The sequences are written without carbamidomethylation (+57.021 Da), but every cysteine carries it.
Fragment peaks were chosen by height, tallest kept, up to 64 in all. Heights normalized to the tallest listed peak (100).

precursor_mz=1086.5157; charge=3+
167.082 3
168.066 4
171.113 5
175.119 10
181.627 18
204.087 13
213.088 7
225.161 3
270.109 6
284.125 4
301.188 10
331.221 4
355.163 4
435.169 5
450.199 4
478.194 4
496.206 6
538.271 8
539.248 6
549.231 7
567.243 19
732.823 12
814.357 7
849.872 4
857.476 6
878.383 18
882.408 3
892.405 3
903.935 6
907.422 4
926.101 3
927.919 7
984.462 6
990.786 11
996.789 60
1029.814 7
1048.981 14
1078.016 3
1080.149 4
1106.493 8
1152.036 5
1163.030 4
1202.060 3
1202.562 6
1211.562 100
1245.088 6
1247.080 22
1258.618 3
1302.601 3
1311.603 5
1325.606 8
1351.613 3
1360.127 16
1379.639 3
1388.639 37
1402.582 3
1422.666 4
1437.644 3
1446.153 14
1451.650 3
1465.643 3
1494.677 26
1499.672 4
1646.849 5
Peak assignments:
- 175.119: y1 +R
- 331.221: y2 +R
- 732.823: y11^2
- 814.357: y12^2 +Y
- 849.872: y13^2 +A
- 878.383: y14^2 +G
- 927.919: y15^2 +V
- 984.462: y16^2 +L
- 1048.981: y17^2 +E
- 1106.493: y18^2 +D
- 1163.030: y19^2 +L
- 1211.562: y20^2 +P
- 1247.080: y21^2 +A
- 1311.603: y22^2 +E
- 1360.127: y23^2 +P
- 1388.639: y24^2 +G
- 1446.153: y25^2 +D
- 1494.677: y26^2 +P
- 996.789: y26^3
- 1029.814: y27^3 +V
- 171.113: b2 +LG
- 1202.562: y20-H2O^2
- 1302.601: y22-H2O^2
- 1351.613: y23-NH3^2
- 1379.639: y24-H2O^2
- 1437.644: y25-NH3^2
- 213.088: int. PD
- 270.109: int. PDG
- 284.125: int. GPE
- 355.163: int. GPEA
- 496.206: int. PDGPE
- 567.243: int. PDGPEA
Best hit: LGVPDGPEAPLDELVGAYPNYNEEEEERR - firm
Modified residues: none
Formula: C141H213N37O52
Monoisotopic mass: 3256.5160 Da
Precursor error: +2.8 ppm
Explained intensity: 72%
Bonds covered: 19 of 28
Source protein: Protein unc-93 homolog B1 (Unc93b1, A0A8C2MKT0)
Protein positions: 39-67
Species: Cricetulus griseus
Observed mass: 3256.525 Da
Residues the ladder does not order: L1-G2, P19-E27

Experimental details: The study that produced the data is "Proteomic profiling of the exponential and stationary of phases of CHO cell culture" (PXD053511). This sample is of Cricetulus griseus origin. The sample: strain: CHO-K1GS (non-antibody producing); material: cell pellet; medium: CD FortiCHO with 4 mM L-glutamine; treatment: cycloheximide before harvest; dose: 100 µg/ml for 5 min; time: 96 h (exponential phase). Cleaved with trypsin. Fragmentation by HCD; spectra measured on Orbitrap Eclipse.